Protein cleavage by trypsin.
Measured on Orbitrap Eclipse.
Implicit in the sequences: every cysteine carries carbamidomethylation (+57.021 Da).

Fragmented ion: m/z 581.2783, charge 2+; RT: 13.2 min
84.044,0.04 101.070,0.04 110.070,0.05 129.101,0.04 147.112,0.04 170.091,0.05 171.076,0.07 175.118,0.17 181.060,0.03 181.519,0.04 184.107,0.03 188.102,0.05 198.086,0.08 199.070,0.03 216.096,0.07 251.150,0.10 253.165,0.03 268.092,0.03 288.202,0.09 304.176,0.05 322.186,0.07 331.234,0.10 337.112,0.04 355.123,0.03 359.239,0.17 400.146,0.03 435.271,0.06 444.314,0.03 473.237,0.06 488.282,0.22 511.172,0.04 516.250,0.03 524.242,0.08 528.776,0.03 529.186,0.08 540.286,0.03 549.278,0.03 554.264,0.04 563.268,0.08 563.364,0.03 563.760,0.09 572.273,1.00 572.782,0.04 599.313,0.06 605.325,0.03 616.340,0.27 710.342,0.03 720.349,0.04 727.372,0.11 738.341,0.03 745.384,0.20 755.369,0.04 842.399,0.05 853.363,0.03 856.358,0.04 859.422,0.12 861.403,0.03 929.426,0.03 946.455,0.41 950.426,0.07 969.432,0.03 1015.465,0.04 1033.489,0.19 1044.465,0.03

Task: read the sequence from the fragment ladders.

The 2+ precursor at m/z 581.2783 corresponds to a neutral mass of 1160.542 Da.

y series | from C-terminus | start H2O + H+ (19.018):
y1 175.118: +156.100 = R
y2 288.202: +113.084 = L/I
y3 359.239: +71.037 = A
y4 488.282: +129.043 = E
y5 616.340: +128.058 = Q
y6 745.384: +129.044 = E
y7 859.422: +114.038 = N
y8 946.455: +87.033 = S
y9 1033.489: +87.034 = S
Step from the last y ion to MH+: 128.06 = Q

The spectrum is assigned to QSSNEQEALR, calculated mass 1160.542 Da. The mass differences alone cannot distinguish L from I.

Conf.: near certain, 99%
Peak labels: 175.118 -> y1 | 288.202 -> y2 | 359.239 -> y3 | 488.282 -> y4 | 616.340 -> y5 | 745.384 -> y6 | 859.422 -> y7 | 946.455 -> y8 | 1033.489 -> y9 | 216.096 -> b2 | 599.313 -> y5-NH3 | 727.372 -> y6-H2O | 842.399 -> y7-NH3 | 929.426 -> y8-NH3 | 198.086 -> b2-H2O | 199.070 -> b2-NH3 | 400.146 -> b4-NH3 | 529.186 -> b5-NH3 | 969.432 -> b9-H2O | 101.070 -> a1 | 188.102 -> a2 | 572.273 -> prec-H2O++ | 84.044 -> imm E-H2O